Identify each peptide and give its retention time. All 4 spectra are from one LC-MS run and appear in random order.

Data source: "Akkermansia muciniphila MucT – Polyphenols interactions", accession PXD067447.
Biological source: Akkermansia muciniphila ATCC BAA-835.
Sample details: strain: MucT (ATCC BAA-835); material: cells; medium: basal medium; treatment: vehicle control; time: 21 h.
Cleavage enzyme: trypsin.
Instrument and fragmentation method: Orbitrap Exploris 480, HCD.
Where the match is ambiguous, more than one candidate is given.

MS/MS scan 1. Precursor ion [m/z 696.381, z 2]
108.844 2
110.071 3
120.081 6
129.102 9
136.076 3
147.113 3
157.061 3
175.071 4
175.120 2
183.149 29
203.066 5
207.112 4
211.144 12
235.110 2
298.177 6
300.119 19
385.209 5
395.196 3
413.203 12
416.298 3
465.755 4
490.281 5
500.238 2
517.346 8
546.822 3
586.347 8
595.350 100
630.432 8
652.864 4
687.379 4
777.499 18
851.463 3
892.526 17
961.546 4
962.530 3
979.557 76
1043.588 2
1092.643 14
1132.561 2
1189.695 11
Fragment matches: y1+ (147.113), y3+ (416.298), y4+ (517.346), y5+ (630.432), y6+ (777.499), y7+ (892.526), y8+ (979.557), y8++ (490.281), y9+ (1092.643), y9++ (546.822), y10+ (1189.695), y10++ (595.350), y11++ (652.864), b2+ (203.066), b3+ (300.119), b4+ (413.203), b5+ (500.238), b10+ (1132.561), y1-H2O+ (129.102), y8-H2O+ (961.546), y8-NH3+ (962.530), y10-H2O++ (586.347), b4-H2O+ (395.196), a2+ (175.071), a4+ (385.209), p-H2O++ (687.379), int PI-CO (183.149), int PI (211.144), int PIS (298.177), immonium F (120.081)
Hits:
#1 SDPISDFLTRLK (0.99)
Recorded at 47.2 min

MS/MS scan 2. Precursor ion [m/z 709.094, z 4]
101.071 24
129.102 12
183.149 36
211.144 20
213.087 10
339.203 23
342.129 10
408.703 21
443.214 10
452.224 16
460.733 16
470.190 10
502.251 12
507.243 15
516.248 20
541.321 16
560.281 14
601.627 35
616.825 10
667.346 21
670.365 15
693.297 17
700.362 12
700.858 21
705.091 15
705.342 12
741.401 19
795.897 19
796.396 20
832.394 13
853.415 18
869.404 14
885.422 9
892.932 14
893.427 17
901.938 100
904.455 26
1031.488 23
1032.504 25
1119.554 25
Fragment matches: y4+ (541.321), y5+ (670.365), y6+ (741.401), y7+ (904.455), y9+ (1119.554), y9++ (560.281), y10++ (616.825), y11++ (667.346), y13++ (795.897), y14++ (853.415), y15++ (901.938), y15+++ (601.627), y21+++ (832.394), b2+ (211.144), b3+ (339.203), b7++ (408.703), b8++ (452.224), b9+ (1031.488), b9++ (516.248), y1-H2O+ (129.102), y15-H2O++ (892.932), y15-NH3++ (893.427), b8-H2O+ (885.422), b8-H2O++ (443.214), b9-H2O++ (507.243), a2+ (183.149), int PD (213.087), int PDE (342.129), int QPDE (470.190), int PHNESQ (693.297), immonium Q (101.071), y13++ isotope (796.396)
Hits:
#1 PLQPHNESQPDEQTLSQYAEHTRK (0.99)
Recorded at 19.0 min

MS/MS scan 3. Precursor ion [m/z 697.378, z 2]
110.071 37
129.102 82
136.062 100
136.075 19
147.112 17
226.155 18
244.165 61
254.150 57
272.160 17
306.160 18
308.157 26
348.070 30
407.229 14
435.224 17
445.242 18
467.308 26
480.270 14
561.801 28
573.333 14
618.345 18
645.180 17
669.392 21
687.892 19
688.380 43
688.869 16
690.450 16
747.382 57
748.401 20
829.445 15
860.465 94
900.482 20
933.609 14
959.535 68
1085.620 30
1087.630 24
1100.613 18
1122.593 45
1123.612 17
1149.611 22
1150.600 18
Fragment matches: y1+ (147.112), y2+ (244.165), y4+ (445.242), y5+ (573.333), y6+ (747.382), y7+ (860.465), y8+ (959.535), y8++ (480.270), y9+ (1122.593), y9++ (561.801), y10++ (618.345), b3+ (272.160), b4+ (435.224), b10+ (1150.600), y1-H2O+ (129.102), y2-H2O+ (226.155), b3-H2O+ (254.150), a4+ (407.229), p-H2O++ (688.380), p-NH3++ (688.869), immonium Y (136.075)
Hits:
#1 GTLYVIC[+71.0371]KSNPK (0.90)
Recorded at 17.0 min

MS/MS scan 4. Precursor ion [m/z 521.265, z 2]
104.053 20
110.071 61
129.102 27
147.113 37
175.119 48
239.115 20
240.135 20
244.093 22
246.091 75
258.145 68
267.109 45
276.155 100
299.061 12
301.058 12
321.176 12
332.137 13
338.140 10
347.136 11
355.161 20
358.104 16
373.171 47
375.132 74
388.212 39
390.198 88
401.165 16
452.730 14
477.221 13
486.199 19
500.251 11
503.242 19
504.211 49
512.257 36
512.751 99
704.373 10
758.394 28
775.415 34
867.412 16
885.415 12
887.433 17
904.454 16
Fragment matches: y1+ (175.119), y6+ (704.373), y7+ (775.415), y7++ (388.212), y8+ (904.454), y8++ (452.730), b2+ (267.109), b3+ (338.140), b8+ (867.412), y7-NH3+ (758.394), y8-NH3+ (887.433), a2+ (239.115), p-H2O++ (512.257), p-NH3++ (512.751), int EATA (373.171), immonium H (110.071)
Hits:
#1 HEATASNRR (0.95)
Recorded at 5.3 min